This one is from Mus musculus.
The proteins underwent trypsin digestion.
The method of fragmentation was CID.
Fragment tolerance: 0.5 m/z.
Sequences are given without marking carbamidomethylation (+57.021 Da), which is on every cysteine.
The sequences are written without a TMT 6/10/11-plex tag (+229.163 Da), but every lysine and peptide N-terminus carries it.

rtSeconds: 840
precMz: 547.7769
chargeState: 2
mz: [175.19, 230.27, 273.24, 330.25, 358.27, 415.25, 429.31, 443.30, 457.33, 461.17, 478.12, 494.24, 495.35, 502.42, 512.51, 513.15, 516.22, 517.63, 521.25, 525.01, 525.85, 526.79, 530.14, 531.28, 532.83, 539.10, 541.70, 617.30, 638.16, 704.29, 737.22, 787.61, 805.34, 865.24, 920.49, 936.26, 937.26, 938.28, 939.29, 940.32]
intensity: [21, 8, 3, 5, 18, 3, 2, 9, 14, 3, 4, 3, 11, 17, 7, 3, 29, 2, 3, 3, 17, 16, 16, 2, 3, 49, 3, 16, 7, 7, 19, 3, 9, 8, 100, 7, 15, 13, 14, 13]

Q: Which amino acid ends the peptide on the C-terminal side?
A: Arginine, i.e. R.

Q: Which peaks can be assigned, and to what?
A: 175.19 = y_1 | 273.24 = y_2-NH3 | 330.25 = a_1 | 358.27 = b_1 | 429.31 = a_2 | 457.33 = b_2 | 461.17 = y_4-NH3 | 478.12 = y_4 | 539.10 = precursor-H2O^2 | 617.30 = b_3 | 638.16 = y_5 | 704.29 = b_4 | 737.22 = y_6 | 805.34 = b_5 | 920.49 = b_6

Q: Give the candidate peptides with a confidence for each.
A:
1. QVCSTDR | 99%

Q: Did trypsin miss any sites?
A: Missed cleavages: none.

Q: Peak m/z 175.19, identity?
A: Ion: y_1. m/z: 175.19. Corresponds to the last residue (R), charge 1+.

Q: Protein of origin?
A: Rho guanine nucleotide exchange factor 10-like protein (Arhgef10l, A2AWP8), residues 440 to 446.